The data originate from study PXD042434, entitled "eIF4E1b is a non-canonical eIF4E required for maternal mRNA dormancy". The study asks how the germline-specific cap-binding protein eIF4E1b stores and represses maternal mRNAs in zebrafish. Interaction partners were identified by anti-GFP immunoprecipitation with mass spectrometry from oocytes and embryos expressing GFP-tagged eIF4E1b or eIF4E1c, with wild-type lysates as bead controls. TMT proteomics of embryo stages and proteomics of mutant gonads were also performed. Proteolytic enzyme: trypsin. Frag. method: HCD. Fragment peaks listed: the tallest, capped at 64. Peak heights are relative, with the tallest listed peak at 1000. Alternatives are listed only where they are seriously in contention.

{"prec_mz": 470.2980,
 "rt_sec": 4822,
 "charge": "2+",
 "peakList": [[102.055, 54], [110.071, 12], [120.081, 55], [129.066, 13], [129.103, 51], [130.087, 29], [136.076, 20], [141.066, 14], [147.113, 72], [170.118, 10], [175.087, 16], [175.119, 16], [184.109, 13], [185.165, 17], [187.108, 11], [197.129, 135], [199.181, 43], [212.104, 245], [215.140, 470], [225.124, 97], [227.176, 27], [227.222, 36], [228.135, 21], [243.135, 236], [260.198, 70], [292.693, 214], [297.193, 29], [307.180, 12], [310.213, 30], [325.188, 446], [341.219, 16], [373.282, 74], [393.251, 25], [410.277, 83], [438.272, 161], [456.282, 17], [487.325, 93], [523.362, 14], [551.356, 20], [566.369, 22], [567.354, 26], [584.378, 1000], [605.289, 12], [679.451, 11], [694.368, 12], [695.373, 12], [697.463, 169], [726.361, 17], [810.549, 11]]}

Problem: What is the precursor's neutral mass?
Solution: Multiplying (m/z − 1.00728) by 2 gives a neutral mass of 938.581 Da.

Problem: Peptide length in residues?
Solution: The peptide is 8 residues long.

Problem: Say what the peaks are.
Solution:
ion	m/z
a1	102.055
y1-H2O	129.103
y1-NH3	130.087
y1	147.113
int PN-CO	184.109
int LI-CO	199.181
int PN	212.104
a2	215.140
b2-H2O	225.124
int LI	227.176
int NL	228.135
b2	243.135
y2	260.198
y5(2+)	292.693
int IPN	325.188
int NLL	341.219
y3	373.282
int LIPN	438.272
y4	487.325
y5-NH3	567.354
y5	584.378
y6	697.463
y7	810.549

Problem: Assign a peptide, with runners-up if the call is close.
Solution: {"ELIPNLLK": 0.99}